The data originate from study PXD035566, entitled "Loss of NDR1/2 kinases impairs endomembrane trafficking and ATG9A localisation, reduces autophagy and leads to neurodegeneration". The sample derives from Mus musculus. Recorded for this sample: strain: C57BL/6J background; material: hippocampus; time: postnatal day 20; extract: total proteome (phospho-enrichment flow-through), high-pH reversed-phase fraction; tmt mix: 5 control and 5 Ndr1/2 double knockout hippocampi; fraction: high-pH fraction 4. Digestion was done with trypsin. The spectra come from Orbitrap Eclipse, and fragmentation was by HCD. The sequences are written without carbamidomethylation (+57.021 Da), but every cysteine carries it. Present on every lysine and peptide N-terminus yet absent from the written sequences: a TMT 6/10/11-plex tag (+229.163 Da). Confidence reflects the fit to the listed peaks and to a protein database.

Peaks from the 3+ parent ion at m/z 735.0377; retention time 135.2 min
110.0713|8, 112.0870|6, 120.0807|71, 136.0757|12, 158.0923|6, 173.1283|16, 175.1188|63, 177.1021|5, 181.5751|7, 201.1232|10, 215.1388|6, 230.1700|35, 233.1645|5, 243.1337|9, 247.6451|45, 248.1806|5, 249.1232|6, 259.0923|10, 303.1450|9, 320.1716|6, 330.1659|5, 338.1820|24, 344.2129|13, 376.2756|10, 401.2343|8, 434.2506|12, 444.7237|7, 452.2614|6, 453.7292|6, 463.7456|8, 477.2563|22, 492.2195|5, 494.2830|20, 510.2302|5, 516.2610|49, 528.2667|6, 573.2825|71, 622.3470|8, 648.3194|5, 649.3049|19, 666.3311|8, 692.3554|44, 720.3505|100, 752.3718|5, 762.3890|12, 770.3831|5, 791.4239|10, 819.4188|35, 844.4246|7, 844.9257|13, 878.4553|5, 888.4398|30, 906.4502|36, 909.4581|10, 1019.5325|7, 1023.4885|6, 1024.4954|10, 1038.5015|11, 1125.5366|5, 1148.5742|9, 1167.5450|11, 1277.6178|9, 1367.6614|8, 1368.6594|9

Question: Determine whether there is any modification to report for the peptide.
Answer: No reportable modification.

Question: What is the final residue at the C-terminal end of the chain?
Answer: That is arginine (R).

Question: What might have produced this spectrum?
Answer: NGDGFVSLEEFLGDYRR 0.99

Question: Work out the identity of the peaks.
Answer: 112.0870 imm R-NH3 | 120.0807 imm F | 136.0757 imm Y | 158.0923 y1-NH3 | 173.1283 int. SL-CO | 175.1188 y1 | 201.1232 int. SL | 215.1388 int. LE-CO | 230.1700 cleaved tag | 243.1337 int. LE | 247.6451 y3^2+ | 259.0923 int. EE | 320.1716 int. YR | 330.1659 int. SLE | 344.2129 b1 | 401.2343 b2 | 463.7456 y7^2+ | 477.2563 y3-NH3 | 492.2195 int. GDYR | 494.2830 y3 | 516.2610 b3 | 528.2667 y8^2+ | 573.2825 b4 | 648.3194 y5-H2O | 649.3049 y5-NH3 | 666.3311 y5 | 692.3554 a5 | 720.3505 b5 | 762.3890 y6-NH3 | 791.4239 a6 | 819.4188 b6 | 844.4246 y14^2+ | 844.9257 y14^2+ isotope | 878.4553 a7 | 888.4398 b7-H2O | 906.4502 b7 | 909.4581 y7-NH3 | 1019.5325 b8 | 1038.5015 y8-NH3 | 1148.5742 b9 | 1167.5450 y9-NH3 | 1277.6178 b10 | 1367.6614 y11-NH3 | 1368.6594 y11-NH3 isotope